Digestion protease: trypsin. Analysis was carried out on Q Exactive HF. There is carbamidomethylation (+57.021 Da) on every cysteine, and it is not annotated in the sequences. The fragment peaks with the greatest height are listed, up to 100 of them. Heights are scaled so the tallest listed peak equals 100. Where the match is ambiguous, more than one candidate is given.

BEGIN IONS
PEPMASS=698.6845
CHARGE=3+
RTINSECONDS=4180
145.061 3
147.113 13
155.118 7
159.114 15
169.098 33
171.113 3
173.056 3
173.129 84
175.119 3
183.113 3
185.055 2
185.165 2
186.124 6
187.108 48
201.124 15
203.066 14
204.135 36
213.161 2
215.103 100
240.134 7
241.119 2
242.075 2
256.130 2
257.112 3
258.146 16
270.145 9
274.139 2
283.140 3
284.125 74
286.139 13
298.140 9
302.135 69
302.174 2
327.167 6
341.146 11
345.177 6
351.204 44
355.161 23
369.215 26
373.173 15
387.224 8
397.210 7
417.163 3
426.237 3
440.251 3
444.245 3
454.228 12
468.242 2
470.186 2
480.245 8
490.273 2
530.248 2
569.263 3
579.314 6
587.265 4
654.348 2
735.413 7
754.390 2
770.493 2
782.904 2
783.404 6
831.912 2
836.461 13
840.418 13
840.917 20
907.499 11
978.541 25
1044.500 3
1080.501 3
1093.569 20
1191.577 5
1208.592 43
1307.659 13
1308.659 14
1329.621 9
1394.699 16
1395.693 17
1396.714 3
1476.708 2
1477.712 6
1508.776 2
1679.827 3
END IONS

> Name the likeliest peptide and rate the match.
VDSIN(deam)GLSVDDAATRVEFGK
Match confidence: 0.99
Not ruled out: none

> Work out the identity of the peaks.
b2	215.103
int(SI-28)	173.129
b3-18	284.125
b3	302.135
a2	187.108
y3	351.204
y11	1208.592
y2	204.135
y9	978.541
y16^2+ isotope	840.917
y10	1093.569
y13 isotope	1395.693
y13	1394.699
int(GLS)	258.146
int(SI)	201.124
int(SIN(deam)G)	373.173
int(DS)	203.066
y12 isotope	1308.659
y12	1307.659
y1	147.113
y7	836.461
y16^2+	840.418
int(IN(deam)G)	286.139
y8	907.499
y4	480.245
b4-18	397.210
int(GLS-18)	240.134
y6	735.413
y2-18	186.124
y5	579.314
y11-17	1191.577
b6	587.265
int(N(deam)G-28)	145.061
int(GL)	171.113
int(SVDD)	417.163
int(SI-18)	183.113
b6-18	569.263
int(N(deam)G)	173.056
y16	1679.827
y15^2+	782.904
y14^2+	754.390
y16-17^2+	831.912
a3	274.139
b5	530.248
int(DS-18)	185.055

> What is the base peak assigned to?
m/z 215.103 = b2; the first 2 residues (VD), charge 1+.

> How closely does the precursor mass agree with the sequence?
From the calculated m/z, 698.6832, an error of +1.9 ppm follows.

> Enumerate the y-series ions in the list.
y1, y2, y3, y4, y5, y6, y7, y8, y9, y10, y11, y12, y13, y14, y15 and y16.

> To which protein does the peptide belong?
Transcription termination factor Rho (rho, A0A4Y4B8I8, Microbacterium maritypicum), residues 320 to 339.